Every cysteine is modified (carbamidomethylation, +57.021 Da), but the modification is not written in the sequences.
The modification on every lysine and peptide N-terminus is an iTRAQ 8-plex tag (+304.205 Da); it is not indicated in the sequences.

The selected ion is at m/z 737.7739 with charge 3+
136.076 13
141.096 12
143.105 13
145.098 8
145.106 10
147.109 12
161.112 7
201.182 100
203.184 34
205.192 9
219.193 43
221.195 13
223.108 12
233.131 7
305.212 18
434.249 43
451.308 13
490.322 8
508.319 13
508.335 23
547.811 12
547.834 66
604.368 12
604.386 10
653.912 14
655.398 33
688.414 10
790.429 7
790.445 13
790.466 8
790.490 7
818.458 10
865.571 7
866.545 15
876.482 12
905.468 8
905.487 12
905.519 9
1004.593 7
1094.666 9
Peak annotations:
y1 +K	451.308
y2 +G	508.335
y3 +F	655.398
y4 +Y	818.458
y5 +S	905.519
b1 +E	434.249
b2 +K	866.545
b3^2 +L	490.322
b4 +D	1094.666
b4^2	547.834
b5^2 +L	604.386
b6^2 +V	653.912
b7-18^2	688.414
immonium Y	136.076
tag ion	305.212
Assignment: EKLDLVSYFGK, 0.99
Modified residues: only the fixed ones; Formula: C82[13C]21H167N22[15N]3O27; Calculated mass: 2210.3079 Da; Bond coverage: 10 of 10; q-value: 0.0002; Source protein: 2',3'-cyclic-nucleotide 3'-phosphodiesterase (Cnp, P13233); Location: 233-243; Stretches of unproven order: none

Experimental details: The sample is from Rattus norvegicus. Whole brains (3 pooled per tube) lysed in SDS buffer, reduced, alkylated, trypsin digested, iTRAQ 8-plex labelled, high-pH reversed-phase fractionated into 12 fractions, nano-LC C18 with data-dependent acquisition on a TripleTOF 5600. Enzyme: trypsin. Measurements were performed with TripleTOF 5600 as the instrument.